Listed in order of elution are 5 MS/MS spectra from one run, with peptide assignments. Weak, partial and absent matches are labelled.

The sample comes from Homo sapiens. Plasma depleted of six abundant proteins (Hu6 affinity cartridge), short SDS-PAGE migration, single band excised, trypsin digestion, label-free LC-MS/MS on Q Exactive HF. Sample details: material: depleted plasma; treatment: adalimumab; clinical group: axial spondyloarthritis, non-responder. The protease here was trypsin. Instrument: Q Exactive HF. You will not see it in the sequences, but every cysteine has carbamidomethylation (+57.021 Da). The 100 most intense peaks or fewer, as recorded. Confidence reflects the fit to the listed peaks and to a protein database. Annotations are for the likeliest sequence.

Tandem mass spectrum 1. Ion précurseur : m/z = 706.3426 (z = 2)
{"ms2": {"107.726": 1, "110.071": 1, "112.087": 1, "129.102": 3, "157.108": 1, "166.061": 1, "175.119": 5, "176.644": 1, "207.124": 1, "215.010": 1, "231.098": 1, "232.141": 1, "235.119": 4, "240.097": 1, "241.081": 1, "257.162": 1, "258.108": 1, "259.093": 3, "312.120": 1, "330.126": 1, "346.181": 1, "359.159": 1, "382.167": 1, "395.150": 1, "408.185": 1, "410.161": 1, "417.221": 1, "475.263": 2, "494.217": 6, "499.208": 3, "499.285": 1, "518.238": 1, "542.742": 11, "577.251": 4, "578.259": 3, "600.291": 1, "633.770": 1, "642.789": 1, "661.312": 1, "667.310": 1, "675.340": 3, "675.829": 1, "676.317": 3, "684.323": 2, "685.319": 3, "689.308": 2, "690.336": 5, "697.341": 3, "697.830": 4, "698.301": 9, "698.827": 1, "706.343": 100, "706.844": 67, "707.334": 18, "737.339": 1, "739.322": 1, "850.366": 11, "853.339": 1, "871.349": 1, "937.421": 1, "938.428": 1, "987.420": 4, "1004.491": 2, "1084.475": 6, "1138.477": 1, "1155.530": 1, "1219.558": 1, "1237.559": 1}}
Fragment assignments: y_1 at 175.119, y_4 at 475.263, y_6 at 675.340, y_9 at 1004.491, y_10 at 1155.530, b_2 at 257.162, b_3 at 408.185, b_6 at 737.339, b_8 at 937.421, b_11 at 1237.559, y_1-H2O at 157.108, y_10-NH3 at 1138.477, y_11-NH3^2 at 633.770, b_11-H2O at 1219.558, parent-H2O^2 at 697.341, parent-NH3^2 at 697.830, parent^2 at 706.343, int. EAE-H2O at 312.120, int. EAE at 330.126, imm R-NH3 at 112.087, parent^2 M+1 at 706.844, b_8 M+1 at 938.428
Proposed peptide: KQELSEAEQATR, carrying a sodium ion in place of a proton (+21.982 Da) at an undetermined site
How sure: 40%
Precursor neutral mass: 1410.671 Da

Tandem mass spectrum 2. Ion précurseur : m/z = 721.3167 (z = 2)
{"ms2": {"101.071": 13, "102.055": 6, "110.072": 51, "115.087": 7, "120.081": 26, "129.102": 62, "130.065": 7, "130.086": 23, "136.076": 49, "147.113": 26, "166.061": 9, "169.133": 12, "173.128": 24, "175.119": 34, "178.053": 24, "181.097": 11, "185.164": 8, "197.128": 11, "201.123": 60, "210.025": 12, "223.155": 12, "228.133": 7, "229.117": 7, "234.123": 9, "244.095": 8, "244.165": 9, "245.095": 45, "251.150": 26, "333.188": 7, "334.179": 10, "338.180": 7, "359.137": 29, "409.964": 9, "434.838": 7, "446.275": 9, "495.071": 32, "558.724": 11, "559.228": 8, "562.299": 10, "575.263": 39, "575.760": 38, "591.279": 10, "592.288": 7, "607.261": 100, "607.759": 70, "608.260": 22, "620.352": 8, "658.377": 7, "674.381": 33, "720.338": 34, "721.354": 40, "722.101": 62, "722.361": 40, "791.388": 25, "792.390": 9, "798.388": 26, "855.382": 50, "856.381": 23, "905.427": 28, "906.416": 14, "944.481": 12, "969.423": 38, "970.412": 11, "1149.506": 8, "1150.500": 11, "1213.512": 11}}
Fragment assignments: y_1 at 175.119, y_2 at 338.180, y_6 at 855.382, y_7 at 969.423, y_8^2 at 558.724, y_9 at 1213.512, y_9^2 at 607.261, b_2 at 229.117, y_6-CH4SO at 791.388, y_7-CH4SO at 905.427, y_9-CH4SO at 1149.506, y_9-CH4SO^2 at 575.263, a_2 at 201.123, int. PM(ox)N at 359.137, imm Y at 136.076, y_8^2 M+1 at 559.228, y_9-CH4SO^2 M+1 at 575.760, y_9^2 M+1 at 607.759, y_9^2 M+2 at 608.260, y_6-CH4SO M+1 at 792.390, y_6 M+1 at 856.381, y_9-CH4SO M+1 at 1150.500
Proposed peptide: DIPM(ox)NPM(ox)CIYR
How sure: 65%
Precursor neutral mass: 1440.619 Da

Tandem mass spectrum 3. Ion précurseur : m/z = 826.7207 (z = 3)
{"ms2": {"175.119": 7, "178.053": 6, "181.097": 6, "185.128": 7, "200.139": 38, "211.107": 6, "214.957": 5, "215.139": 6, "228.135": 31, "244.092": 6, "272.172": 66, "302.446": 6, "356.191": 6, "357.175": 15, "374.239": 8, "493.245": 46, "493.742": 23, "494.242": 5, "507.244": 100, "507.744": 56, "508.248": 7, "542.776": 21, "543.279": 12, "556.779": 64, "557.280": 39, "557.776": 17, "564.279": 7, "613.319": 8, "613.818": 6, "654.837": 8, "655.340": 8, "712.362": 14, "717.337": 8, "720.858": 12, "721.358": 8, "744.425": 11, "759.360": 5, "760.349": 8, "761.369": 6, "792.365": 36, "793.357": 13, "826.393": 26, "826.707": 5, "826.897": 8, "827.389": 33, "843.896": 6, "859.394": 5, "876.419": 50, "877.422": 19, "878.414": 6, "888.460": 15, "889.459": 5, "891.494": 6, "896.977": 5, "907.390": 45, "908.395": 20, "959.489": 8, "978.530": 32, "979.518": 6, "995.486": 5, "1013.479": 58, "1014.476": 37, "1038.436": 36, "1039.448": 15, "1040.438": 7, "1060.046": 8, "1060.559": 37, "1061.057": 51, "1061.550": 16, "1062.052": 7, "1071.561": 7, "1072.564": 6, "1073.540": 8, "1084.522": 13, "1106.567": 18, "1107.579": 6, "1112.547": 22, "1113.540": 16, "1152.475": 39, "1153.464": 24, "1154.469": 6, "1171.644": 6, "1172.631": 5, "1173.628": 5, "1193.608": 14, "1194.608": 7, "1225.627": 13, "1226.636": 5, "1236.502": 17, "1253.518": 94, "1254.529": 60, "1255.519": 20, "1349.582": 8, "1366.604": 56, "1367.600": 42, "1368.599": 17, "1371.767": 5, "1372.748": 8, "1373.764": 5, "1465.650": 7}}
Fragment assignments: y_1 at 175.119, y_2 at 272.172, y_4 at 564.279, y_6 at 792.365, y_7 at 907.390, y_8 at 1038.436, y_9 at 1152.475, y_10 at 1253.518, y_11 at 1366.604, y_14^2 at 859.394, b_2 at 244.092, b_7 at 876.419, b_8 at 1013.479, b_8^2 at 507.244, b_9 at 1112.547, b_9^2 at 556.779, b_10 at 1225.627, b_10^2 at 613.319, b_12^2 at 720.858, b_14^2 at 843.896, y_10-NH3 at 1236.502, y_11-NH3 at 1349.582, y_13-NH3^2 at 793.357, b_11-H2O^2 at 654.837, b_12-NH3^2 at 712.362, int. TI at 215.139, b_8^2 M+1 at 507.744, b_8^2 M+2 at 508.248, b_9^2 M+1 at 557.280, b_10^2 M+1 at 613.818, b_11-H2O^2 M+1 at 655.340, b_12^2 M+1 at 721.358, b_7 M+1 at 877.422, y_7 M+1 at 908.395, b_8 M+1 at 1014.476, y_8 M+1 at 1039.448, b_10 M+1 at 1226.636, y_10 M+1 at 1254.529, y_11 M+1 at 1367.600, y_11 M+2 at 1368.599
Proposed peptide: DQTIRFDHVITNMN(deam)NNYEPR
How sure: 95%
PTMs: deamidation on N14
Backbone bonds with an ion: 13 of 19
Protein: Complement C1q subcomponent subunit B (C1QB, P02746)
Precursor neutral mass: 2477.140 Da

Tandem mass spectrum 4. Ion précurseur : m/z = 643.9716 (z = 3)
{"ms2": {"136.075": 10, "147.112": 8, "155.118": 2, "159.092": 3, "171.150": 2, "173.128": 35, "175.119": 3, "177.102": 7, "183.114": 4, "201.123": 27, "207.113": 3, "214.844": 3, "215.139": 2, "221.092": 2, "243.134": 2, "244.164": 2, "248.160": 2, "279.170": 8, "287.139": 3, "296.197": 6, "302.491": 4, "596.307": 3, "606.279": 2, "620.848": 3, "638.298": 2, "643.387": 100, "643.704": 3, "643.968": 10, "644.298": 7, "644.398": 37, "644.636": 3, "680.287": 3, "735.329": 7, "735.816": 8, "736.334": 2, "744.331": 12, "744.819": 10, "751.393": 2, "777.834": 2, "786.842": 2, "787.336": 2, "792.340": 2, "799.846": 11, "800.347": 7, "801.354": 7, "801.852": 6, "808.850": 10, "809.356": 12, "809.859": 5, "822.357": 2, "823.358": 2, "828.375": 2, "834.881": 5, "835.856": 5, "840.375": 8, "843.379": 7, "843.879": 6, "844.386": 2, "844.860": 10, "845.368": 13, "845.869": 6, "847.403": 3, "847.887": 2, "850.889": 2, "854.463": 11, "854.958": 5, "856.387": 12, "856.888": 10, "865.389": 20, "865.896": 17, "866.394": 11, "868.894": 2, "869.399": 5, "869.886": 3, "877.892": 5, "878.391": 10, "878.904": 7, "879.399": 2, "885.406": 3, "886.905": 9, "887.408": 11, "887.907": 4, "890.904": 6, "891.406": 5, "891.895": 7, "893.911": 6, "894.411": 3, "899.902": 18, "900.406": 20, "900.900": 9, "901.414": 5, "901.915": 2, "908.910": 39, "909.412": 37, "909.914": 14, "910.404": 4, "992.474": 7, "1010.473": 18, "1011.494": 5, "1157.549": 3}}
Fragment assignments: y_1 at 147.112, y_2 at 248.160, y_14^2 at 808.850, y_15^2 at 865.389, y_16^2 at 908.910, y_16^3 at 606.279, b_2 at 201.123, b_8 at 869.399, y_3-H2O^2 at 159.092, y_14-H2O^2 at 799.846, y_15-H2O^2 at 856.387, y_16-H2O^2 at 899.902, b_2-H2O at 183.114, b_3-H2O at 296.197, a_2 at 173.128, parent-NH3^3 at 638.298, parent^3 at 643.968, int. LT at 215.139, int. IE at 243.134, imm Y at 136.075, parent^3 M+1 at 644.298, parent^3 M+2 at 644.636, y_14-H2O^2 M+1 at 800.347, y_14^2 M+1 at 809.356, y_14^2 M+2 at 809.859, y_15-H2O^2 M+1 at 856.888, y_15^2 M+1 at 865.896, y_15^2 M+2 at 866.394, y_16-H2O^2 M+1 at 900.406, y_16-H2O^2 M+2 at 900.900, y_16^2 M+1 at 909.412, y_16^2 M+2 at 909.914
Proposed peptide: LSLESLTSYFSIESSTK + a calcium ion in place of two protons (+37.947 Da) (site open)
How sure: 90%
Protein: Apolipoprotein B-100 (APOB, P04114)
Precursor neutral mass: 1928.893 Da

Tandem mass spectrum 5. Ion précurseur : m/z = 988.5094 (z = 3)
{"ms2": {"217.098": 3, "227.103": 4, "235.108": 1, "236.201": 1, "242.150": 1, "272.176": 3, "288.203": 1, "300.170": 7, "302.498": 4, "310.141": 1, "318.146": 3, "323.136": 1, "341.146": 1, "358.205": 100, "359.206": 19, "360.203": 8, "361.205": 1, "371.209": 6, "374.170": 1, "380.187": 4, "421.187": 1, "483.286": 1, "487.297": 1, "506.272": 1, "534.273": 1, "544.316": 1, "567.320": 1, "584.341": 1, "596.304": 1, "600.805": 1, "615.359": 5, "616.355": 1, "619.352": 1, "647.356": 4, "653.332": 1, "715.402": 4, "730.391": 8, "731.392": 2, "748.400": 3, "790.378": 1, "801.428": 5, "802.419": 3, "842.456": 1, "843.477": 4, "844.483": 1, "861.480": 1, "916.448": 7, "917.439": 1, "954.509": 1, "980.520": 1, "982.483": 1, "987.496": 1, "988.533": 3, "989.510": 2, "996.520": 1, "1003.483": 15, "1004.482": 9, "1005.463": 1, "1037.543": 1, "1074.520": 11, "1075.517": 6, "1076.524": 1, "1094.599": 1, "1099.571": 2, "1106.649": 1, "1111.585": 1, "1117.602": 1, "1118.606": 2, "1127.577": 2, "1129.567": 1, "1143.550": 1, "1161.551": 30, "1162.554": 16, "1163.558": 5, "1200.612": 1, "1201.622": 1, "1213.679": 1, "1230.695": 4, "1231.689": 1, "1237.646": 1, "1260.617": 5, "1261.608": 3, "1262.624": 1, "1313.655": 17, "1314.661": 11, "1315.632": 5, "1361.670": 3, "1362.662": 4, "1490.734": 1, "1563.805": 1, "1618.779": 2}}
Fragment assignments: y_2 at 288.203, y_4 at 487.297, y_5 at 615.359, y_6 at 730.391, y_7 at 801.428, y_8 at 916.448, y_9 at 1003.483, y_10 at 1074.520, y_11 at 1161.551, y_12 at 1260.617, y_13 at 1361.670, y_14 at 1490.734, b_2 at 300.170, b_3 at 371.209, b_4 at 534.273, b_5 at 647.356, b_6 at 748.400, b_7 at 861.480, b_9 at 1117.602, b_10 at 1230.695, y_11-H2O at 1143.550, b_7-H2O at 843.477, b_10-NH3 at 1213.679, a_2 at 272.176, int. AY at 235.108, int. IQ at 242.150, int. WAY at 421.187, y_6 M+1 at 731.392, b_7-H2O M+1 at 844.483, y_9 M+1 at 1004.482, y_10 M+1 at 1075.517, y_10 M+2 at 1076.524, b_9 M+1 at 1118.606, y_11 M+1 at 1162.554, y_11 M+2 at 1163.558, b_10 M+1 at 1231.689, y_13 M+1 at 1362.662
Proposed peptide: LWAYLTIQQLLEQ(deam)TVSASDADQQALR at M+1
How sure: 85%
Next best: LWAYLTIQ(deam)QLLEQTVSASDADQQALR at M+1 (confidence 5%)
PTMs: deamidation on Q13
Backbone bonds with an ion: 20 of 25
Protein: Inter-alpha-trypsin inhibitor heavy chain H4 (ITIH4, Q14624)
Precursor neutral mass: 2962.506 Da (M+1 peak)